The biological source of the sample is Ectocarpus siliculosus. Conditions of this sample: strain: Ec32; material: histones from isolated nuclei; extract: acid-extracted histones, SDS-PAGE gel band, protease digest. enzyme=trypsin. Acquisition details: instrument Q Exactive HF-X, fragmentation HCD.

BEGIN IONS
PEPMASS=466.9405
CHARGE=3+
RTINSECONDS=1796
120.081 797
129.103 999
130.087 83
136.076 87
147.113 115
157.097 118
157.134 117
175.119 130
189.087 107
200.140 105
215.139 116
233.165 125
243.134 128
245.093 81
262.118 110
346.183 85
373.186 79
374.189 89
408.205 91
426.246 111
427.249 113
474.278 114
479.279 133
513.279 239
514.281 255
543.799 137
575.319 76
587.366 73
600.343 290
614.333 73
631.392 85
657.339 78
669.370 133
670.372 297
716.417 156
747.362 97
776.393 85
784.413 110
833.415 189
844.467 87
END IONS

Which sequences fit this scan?
AKLELQEIKNGR (prob. 0.99)

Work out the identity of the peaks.
y1 175.12, b2 200.14, y3 346.18, y4 474.28, y8++ 479.28, y9++ 543.80, y5 587.37, y10++ 600.34, y6 716.42, y7 844.47

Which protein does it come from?
Light harvesting complex protein (LHCP25, D8LDT7), residues 185 to 196.

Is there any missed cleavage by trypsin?
missed=2; after K2 and K9.

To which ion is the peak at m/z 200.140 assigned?
m/z 200.140 is labelled b2, which refers to the first 2 residues (AK), charge 1+.

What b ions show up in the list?
b2.